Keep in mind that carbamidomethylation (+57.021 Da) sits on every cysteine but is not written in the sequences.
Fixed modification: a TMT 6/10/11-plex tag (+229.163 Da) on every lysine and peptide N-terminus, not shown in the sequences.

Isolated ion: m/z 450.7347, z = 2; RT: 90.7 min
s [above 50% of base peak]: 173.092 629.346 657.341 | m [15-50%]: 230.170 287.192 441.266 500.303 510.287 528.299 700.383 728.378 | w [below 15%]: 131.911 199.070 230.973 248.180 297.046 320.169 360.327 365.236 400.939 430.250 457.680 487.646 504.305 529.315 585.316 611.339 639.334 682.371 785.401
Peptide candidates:
* GPGSEAGP [0.98]
Modifications: only the fixed ones; Theoretical neutral mass: 899.4552 Da; Explained intensity: 89%; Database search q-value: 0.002; Source protein: Catechol O-methyltransferase (COMT, P21964); Position in protein: 264-271; Residues the ladder does not order: P2-G3
Ions assigned: 173.09 = y2, 230.17 = tag ion, 287.19 = b1, 441.27 = b3, 500.30 = a4, 510.29 = b4-H2O, 528.30 = b4, 629.35 = a5, 639.33 = b5-H2O, 657.34 = b5, 700.38 = a6, 728.38 = b6, 785.40 = b7

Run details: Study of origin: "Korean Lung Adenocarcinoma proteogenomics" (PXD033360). Sampled organism(s): Homo sapiens. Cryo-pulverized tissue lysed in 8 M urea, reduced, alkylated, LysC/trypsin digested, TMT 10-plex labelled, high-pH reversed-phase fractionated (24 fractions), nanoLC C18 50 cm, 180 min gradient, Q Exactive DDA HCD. Sample details: material: lung tissue; clinical group: never-smoker lung adenocarcinoma without EGFR or ALK alteration; extract: tryptic peptides, high-pH reversed-phase fraction, global proteome; fraction: 10. The digestion used trypsin. The instrument in this experiment was Q Exactive; ions were fragmented by HCD.